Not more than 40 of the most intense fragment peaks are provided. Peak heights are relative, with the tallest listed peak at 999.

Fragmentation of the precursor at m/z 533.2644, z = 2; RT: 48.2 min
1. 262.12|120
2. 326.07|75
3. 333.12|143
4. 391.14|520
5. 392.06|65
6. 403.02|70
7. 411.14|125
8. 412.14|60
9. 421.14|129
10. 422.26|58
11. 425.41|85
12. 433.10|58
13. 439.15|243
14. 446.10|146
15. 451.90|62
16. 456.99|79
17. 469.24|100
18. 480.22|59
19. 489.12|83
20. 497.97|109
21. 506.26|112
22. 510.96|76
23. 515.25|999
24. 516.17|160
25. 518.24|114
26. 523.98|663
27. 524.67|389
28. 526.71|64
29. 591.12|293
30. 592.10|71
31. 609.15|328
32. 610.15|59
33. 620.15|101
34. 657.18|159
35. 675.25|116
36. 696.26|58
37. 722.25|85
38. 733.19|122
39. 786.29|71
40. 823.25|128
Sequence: ELTLW[Dioxidation]ESR (0.90)
Mods: dioxidation on W5 | Molecular formula: C46H72N12O17 | Error: +0.4 ppm | Share of listed intensity explained: 45% | Bonds covered: 5 of 7 | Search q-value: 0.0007 | Organism: Escherichia coli | Residues the ladder does not order: E1-L2, S7-R8
Interpreted peaks: 262.12 y2; 391.14 y3; 609.15 y4; 722.25 y5; 823.25 y6; 675.25 b5; 591.12 y4-H2O; 326.07 b3-H2O; 439.15 b4-H2O; 657.18 b5-H2O; 786.29 b6-H2O; 523.98 p-H2O(2+); 392.06 y3 isotope; 610.15 y4 isotope

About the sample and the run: The origin of the sample is Escherichia coli. Sample details: method: C18 nanoLC, Orbitrap Fusion Lumos, positive mode, DDA CID. Peptides were produced with trypsin as the protease. Fragmentation type: CID. Fragment tolerance: 0.5 m/z.